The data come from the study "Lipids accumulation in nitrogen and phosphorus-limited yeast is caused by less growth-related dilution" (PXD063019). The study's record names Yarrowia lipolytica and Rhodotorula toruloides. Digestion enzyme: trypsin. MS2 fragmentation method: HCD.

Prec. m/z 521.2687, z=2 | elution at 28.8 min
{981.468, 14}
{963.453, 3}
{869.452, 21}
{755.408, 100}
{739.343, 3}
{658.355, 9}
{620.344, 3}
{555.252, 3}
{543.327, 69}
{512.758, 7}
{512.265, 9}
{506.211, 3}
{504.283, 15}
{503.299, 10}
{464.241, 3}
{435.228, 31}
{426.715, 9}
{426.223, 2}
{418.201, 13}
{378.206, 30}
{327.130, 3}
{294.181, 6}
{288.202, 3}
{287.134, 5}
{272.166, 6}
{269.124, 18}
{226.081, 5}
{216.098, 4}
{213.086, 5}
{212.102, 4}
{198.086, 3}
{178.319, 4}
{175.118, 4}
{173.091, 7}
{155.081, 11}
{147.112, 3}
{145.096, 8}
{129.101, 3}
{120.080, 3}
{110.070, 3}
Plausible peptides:
  ATNPDPASLR (near certain, 99%)
Modified residues: none; Formula: C43H72N14O16; Mass error: -2.1 ppm; Cleavages seen: 6 of 9; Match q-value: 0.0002; Neutral mass: 1040.523 Da; Stretches of unproven order: A1-T2, P6-S8
Explained peaks:
175.118: y1+
288.202: y2+
543.327: y5+
272.166: y5++
658.355: y6+
755.408: y7+
378.206: y7++
869.452: y8+
435.228: y8++
173.091: b2+
287.134: b3+
426.223: y8-H2O++
426.715: y8-NH3++
155.081: b2-H2O+
269.124: b3-H2O+
145.096: a2+
512.265: prec-H2O++
512.758: prec-NH3++
198.086: int TN-H2O
212.102: int NP
213.086: int PD
216.098: int TN
327.130: int NPD